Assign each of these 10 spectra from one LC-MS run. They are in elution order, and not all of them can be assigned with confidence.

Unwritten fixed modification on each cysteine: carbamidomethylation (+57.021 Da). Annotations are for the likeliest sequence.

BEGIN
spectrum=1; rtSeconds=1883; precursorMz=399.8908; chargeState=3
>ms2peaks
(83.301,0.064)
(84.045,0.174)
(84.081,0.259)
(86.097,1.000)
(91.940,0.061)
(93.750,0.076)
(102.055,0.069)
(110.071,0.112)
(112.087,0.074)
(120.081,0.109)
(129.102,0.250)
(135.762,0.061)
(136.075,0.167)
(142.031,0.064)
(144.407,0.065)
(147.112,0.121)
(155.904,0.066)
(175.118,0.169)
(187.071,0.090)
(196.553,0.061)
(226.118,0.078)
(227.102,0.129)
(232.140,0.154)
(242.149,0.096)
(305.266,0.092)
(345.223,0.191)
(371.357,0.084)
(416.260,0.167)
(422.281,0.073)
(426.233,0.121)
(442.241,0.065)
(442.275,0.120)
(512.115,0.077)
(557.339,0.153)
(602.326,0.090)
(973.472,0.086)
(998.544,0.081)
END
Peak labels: none
Candidate: no confident match

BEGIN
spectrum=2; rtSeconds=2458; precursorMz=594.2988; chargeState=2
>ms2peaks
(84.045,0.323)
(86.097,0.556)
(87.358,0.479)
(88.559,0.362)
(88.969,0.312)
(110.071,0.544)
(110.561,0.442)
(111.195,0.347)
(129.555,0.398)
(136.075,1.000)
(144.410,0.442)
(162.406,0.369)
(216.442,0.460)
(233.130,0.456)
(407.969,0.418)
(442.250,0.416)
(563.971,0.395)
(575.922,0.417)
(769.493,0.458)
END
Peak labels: none
Candidate: unidentified

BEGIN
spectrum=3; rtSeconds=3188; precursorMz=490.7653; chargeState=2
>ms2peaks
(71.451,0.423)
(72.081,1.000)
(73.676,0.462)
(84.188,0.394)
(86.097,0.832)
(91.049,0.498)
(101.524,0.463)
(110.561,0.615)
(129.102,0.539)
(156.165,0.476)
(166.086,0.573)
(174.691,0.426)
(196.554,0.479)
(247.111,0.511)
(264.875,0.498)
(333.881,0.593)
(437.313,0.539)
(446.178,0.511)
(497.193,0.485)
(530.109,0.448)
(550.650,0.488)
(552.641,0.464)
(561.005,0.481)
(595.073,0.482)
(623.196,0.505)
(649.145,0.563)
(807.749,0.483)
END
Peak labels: none
Candidate: unidentified

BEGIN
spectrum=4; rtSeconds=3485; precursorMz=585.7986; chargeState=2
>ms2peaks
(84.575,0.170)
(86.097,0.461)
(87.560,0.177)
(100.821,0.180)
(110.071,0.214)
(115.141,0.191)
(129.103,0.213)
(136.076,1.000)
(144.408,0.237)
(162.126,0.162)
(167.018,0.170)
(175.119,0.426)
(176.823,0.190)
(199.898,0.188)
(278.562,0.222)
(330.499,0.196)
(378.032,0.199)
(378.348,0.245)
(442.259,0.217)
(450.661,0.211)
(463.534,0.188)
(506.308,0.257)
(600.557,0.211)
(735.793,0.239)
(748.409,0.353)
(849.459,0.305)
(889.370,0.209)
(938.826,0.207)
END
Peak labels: none
Candidate: unknown

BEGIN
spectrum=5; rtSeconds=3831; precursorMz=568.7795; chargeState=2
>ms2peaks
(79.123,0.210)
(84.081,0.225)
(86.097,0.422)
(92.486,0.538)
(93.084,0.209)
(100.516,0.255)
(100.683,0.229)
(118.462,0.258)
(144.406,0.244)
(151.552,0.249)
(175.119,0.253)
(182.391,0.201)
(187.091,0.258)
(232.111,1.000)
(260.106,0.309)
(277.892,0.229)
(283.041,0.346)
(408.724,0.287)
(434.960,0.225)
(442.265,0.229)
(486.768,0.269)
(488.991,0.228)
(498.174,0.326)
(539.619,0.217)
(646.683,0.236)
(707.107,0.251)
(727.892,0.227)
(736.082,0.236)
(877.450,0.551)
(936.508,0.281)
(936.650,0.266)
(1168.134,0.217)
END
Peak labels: none
Candidate: no reliable match

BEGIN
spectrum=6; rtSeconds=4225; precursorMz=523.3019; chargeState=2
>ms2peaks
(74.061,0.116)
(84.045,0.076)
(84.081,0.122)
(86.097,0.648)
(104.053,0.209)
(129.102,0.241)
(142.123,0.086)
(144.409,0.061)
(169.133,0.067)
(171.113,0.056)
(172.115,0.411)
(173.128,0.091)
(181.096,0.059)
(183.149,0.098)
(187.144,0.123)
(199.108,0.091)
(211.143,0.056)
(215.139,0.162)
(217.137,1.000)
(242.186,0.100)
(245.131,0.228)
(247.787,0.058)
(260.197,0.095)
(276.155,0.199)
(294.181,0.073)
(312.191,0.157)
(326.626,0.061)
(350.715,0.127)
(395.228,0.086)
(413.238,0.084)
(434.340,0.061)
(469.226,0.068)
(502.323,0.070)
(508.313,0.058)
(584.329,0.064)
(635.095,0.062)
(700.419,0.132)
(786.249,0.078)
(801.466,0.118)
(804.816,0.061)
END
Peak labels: none
Candidate: unknown

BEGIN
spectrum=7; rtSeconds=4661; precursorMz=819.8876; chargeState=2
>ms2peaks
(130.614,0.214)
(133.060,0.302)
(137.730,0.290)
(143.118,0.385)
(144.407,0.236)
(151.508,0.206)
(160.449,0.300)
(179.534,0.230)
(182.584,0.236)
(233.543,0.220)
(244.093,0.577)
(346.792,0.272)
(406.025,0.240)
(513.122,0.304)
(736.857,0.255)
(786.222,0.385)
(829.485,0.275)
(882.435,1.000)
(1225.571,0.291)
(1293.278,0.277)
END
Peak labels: none
Candidate: unidentified

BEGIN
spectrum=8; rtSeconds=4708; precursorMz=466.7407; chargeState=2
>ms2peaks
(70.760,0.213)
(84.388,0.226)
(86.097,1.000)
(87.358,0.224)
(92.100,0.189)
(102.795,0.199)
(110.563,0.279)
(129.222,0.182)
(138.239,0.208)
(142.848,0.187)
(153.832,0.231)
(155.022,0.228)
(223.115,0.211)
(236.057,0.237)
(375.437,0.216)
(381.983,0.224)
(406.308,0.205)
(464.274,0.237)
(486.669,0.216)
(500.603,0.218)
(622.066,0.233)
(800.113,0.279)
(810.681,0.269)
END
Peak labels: none
Candidate: no confident match

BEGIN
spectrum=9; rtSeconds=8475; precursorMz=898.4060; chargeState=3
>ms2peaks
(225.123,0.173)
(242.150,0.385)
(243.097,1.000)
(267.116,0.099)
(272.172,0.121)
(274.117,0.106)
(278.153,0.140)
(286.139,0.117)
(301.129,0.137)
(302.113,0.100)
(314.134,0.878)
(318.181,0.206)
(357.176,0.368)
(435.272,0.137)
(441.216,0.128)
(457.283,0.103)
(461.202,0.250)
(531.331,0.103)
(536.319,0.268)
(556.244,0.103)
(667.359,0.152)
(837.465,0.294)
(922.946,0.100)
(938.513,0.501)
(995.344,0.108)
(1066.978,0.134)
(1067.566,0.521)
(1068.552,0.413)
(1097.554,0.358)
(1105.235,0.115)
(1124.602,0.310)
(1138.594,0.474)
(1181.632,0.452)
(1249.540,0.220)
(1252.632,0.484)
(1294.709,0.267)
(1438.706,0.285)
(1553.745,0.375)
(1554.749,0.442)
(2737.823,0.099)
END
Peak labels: none
Candidate: no peptide assigned

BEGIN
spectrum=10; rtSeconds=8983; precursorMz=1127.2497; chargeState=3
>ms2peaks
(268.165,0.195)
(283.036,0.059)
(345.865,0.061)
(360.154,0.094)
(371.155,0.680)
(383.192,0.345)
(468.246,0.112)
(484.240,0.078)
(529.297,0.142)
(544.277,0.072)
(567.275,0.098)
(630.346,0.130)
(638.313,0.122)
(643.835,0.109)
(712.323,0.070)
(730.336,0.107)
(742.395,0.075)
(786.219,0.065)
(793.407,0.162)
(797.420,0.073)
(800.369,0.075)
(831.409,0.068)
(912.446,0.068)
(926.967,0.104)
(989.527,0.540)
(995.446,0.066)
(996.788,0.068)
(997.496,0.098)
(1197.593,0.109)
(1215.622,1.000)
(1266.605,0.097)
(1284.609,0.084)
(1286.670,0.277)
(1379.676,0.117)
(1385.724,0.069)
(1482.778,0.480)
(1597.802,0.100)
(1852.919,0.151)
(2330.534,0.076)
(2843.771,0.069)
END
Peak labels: none
Candidate: unidentified

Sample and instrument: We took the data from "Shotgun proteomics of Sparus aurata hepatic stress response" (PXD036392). Sampled organism(s): Sparus aurata. Sample conditions: material: liver; trial: overcrowding; time: 54 days. Protein cleavage by trypsin. Data were collected on Q Exactive.